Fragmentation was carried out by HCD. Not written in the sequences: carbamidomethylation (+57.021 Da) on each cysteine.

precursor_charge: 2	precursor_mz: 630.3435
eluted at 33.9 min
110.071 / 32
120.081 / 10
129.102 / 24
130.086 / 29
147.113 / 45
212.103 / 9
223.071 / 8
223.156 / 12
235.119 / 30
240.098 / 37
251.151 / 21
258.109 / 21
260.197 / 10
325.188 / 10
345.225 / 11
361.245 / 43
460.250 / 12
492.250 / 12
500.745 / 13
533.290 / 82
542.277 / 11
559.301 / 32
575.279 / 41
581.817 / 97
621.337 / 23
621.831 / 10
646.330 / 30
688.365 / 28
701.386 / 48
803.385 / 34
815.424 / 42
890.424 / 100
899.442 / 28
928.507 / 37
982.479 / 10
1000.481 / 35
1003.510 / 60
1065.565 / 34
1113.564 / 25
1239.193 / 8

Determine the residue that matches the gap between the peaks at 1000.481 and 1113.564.
The observed gap, 113.083, agrees with the residue mass of leucine or isoleucine (L/I), 113.084.

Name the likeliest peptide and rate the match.
PPHLNPQDTLK
Match probability: 0.99

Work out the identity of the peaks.
- immonium H, 110.071
- y1-H2O, 129.102
- y1-NH3, 130.086
- y1, 147.113
- internal NP, 212.103
- internal HL-CO, 223.156
- internal PH, 235.119
- internal HL, 251.151
- y2, 260.197
- internal LNP, 325.188
- y3, 361.245
- b9++, 500.745
- y9++, 533.290
- b5-NH3, 542.277
- b5, 559.301
- y10++, 581.817
- p-H2O++, 621.337
- p-NH3++, 621.831
- y6, 701.386
- y7, 815.424
- b8, 899.442
- y8, 928.507
- b9-H2O, 982.479
- b9, 1000.481
- y9, 1065.565
- b10, 1113.564